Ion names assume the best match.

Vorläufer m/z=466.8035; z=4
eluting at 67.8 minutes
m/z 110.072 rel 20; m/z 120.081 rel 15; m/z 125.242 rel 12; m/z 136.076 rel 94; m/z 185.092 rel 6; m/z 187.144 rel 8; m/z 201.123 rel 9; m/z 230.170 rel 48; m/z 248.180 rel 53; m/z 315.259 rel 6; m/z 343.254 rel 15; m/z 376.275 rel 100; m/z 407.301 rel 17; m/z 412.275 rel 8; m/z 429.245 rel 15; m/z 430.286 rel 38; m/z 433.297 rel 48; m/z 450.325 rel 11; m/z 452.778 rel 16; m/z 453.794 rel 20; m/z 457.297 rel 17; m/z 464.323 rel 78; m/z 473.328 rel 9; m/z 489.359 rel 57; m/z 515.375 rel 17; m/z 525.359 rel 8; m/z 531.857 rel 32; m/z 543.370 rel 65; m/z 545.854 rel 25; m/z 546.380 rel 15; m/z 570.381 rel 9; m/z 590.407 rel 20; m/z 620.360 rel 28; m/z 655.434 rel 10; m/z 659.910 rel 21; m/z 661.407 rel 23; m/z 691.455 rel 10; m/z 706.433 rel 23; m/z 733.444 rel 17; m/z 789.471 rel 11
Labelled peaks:
ion	m/z
y1	376.28
y2	433.30
y3	546.38
y4	661.41
b3++	407.30
b4++	464.32
b5++	545.85
b7++	659.91
Y immonium	136.08
whole tag	230.17
Potential peptides:
1. [TMT6plex]-K[TMT6plex]ILNYIDIGK[TMT6plex] (99%)
Monoisotopic mass: 1863.1802 Da
Explained intensity: 45%
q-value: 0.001
Organism: Gadus morhua

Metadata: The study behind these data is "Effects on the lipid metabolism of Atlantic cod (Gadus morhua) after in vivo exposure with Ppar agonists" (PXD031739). The sample comes from Gadus morhua. Juvenile male Atlantic cod were injected with the Ppar agonists WY-14,643 or GW501516 at low and high dose, or with solvent control. Liver proteomics with TMT 10-plex labelling was used to study effects on lipid metabolism. Experimental condition: material: liver. Digestion enzyme: trypsin. Run on Q Exactive, fragmented with HCD.